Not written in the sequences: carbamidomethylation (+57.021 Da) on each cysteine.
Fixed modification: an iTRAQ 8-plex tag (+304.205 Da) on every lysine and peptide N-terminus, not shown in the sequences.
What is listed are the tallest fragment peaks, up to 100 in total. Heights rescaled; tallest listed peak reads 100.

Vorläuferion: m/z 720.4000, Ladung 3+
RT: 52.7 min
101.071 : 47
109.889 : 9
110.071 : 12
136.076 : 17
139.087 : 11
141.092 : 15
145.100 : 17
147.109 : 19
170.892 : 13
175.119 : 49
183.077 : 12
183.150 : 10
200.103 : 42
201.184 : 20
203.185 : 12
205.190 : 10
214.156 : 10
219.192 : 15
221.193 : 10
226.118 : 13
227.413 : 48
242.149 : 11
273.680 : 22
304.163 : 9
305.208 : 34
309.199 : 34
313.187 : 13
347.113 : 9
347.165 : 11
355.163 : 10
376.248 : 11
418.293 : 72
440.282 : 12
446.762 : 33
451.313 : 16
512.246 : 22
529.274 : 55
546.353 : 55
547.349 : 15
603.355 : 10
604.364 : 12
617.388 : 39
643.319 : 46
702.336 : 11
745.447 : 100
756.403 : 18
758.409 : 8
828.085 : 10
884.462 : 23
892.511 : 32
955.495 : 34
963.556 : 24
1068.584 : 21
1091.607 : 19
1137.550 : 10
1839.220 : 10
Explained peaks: y1 +R (175.119); y2 +E (304.163); y4 +PQ (529.274); y5 +N (643.319); y6 +L (756.403); y7 +Q (884.462); y8 +A (955.495); y9 +L (1068.584); b1 +I (418.293); b2 +Q (546.353); b3 +A (617.388); b4 +Q (745.447); b5 +F (892.511); b6 +A (963.556); b7 +Q (1091.607); y4-NH3 (512.246); int(QA) (200.103); int(QL-CO) (214.156); int(PQ) (226.118); int(QL) (242.149); int(AQL) (313.187); int(PQE) (355.163); Q immonium (101.071)
Assignment: IQAQFAQLAQLNPQER
Confidence: 99%
Close rivals: none in contention
Modified residues: only the fixed ones
Elemental formula: C88[13C]7H155N28[15N]O28
Calculated monoisotopic mass: 2158.1802 Da
Precursor mass error: -0.9 ppm
Share of listed intensity explained: 59%
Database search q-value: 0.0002
Observed mass: 2158.178 Da

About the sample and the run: Species: Capra hircus. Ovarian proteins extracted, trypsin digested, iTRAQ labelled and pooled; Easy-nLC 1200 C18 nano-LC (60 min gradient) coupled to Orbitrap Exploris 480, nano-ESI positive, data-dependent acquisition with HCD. Sample conditions: strain: Anhui white goat; material: ovary; itraq mix: prepubertal and pubertal ovaries. Proteolysis was carried out with trypsin.